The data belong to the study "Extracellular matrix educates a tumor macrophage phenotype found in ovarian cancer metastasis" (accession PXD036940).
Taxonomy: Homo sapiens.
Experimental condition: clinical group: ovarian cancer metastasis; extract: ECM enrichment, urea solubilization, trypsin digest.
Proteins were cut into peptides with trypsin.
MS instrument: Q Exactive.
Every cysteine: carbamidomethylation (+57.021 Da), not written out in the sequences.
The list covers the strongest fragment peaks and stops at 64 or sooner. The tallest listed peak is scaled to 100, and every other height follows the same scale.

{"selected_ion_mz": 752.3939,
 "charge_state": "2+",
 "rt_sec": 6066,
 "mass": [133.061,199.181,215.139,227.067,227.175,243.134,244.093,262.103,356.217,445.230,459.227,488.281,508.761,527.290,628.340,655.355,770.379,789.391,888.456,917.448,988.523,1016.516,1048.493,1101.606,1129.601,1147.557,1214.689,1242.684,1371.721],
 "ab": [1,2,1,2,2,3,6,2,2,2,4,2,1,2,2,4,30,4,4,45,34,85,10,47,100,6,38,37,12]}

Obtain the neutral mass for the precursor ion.
The m/z less the proton mass (1.00728), all multiplied by 2, is 1502.773 Da.

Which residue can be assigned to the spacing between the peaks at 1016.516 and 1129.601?
The interval measures 113.085 and matches leucine or isoleucine (L/I), residue mass 113.084.

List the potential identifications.
DRVGVQDFVLLEN (prob. 0.99)

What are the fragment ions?
| m/z | ion |
|---|---|
| 1129.601 | b10 |
| 1016.516 | b9 |
| 1101.606 | a10 |
| 917.448 | b8 |
| 1214.689 | a11 |
| 1242.684 | b11 |
| 988.523 | a9 |
| 770.379 | b7 |
| 1371.721 | b12 |
| 244.093 | y2-H2O |
| 655.355 | b6 |
| 459.227 | b8^2 |
| 243.134 | LE internal |
| 527.290 | b5 |
| 227.175 | LL internal |
| 199.181 | LL-CO internal |
| 356.217 | LLE internal |
| 262.103 | y2 |
| 508.761 | b9^2 |
| 215.139 | LE-CO internal |
| 133.061 | y1 |

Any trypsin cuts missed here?
Uncut after R2; total 1.

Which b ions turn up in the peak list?
b5, b6, b7, b8, b9, b10, b11 and b12.

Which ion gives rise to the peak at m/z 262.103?
Peak at m/z 262.103, assigned y2: the last 2 residues (EN), charge 1+.

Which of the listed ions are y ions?
y1 and y2.